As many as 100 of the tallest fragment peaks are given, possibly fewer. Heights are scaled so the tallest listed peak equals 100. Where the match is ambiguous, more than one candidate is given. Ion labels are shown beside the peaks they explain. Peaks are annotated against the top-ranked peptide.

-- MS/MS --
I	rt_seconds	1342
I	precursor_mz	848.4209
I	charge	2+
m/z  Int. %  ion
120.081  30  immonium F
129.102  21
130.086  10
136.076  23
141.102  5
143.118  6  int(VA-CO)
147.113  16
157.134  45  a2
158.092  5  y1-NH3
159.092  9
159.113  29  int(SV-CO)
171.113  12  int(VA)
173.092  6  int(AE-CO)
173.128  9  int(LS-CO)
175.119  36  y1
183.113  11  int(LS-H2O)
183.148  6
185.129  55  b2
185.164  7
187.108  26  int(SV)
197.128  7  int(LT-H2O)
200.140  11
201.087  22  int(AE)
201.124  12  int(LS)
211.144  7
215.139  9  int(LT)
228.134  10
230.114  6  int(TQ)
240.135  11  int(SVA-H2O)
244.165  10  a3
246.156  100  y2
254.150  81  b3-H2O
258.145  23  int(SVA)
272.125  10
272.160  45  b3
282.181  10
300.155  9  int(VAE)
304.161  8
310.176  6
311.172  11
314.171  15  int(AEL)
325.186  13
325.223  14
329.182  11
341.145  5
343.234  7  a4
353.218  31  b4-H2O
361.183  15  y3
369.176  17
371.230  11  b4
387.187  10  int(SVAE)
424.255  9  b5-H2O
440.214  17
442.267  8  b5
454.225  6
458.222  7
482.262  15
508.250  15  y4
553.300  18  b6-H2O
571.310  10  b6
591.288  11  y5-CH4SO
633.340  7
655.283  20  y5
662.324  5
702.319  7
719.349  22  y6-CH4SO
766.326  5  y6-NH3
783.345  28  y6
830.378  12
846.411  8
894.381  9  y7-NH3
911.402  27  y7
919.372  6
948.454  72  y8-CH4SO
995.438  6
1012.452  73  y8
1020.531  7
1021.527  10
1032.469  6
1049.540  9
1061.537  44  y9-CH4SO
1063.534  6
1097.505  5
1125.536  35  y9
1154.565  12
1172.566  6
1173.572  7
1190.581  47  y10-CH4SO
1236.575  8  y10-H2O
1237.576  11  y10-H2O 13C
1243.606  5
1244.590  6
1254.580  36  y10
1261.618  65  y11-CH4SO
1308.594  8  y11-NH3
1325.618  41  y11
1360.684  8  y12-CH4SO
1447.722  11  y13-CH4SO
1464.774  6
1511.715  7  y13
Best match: ALSVAELTQQM[Oxidation]FDAR
Probability correct: 0.99
PTMs: oxidation on M11
Chemical formula: C72H118N20O25S
Matched intensity: 76%
Bond coverage: 13 of 14
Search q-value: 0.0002
Source protein: Tubulin beta-1 chain (TUBB1, Q9H4B7)
Position in protein: 283-297
Observed mass: 1694.827 Da

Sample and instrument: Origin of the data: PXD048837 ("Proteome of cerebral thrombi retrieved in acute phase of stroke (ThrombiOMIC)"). Sampled organism(s): Homo sapiens. Sample conditions: material: cerebral thrombus; clinical group: acute ischemic stroke with large vessel occlusion; treatment: mechanical thrombectomy; extract: gel portion 130-40 kDa, in-gel tryptic digest. Cleavage enzyme: trypsin. MS2 spectra: HCD, acquired on Q Exactive.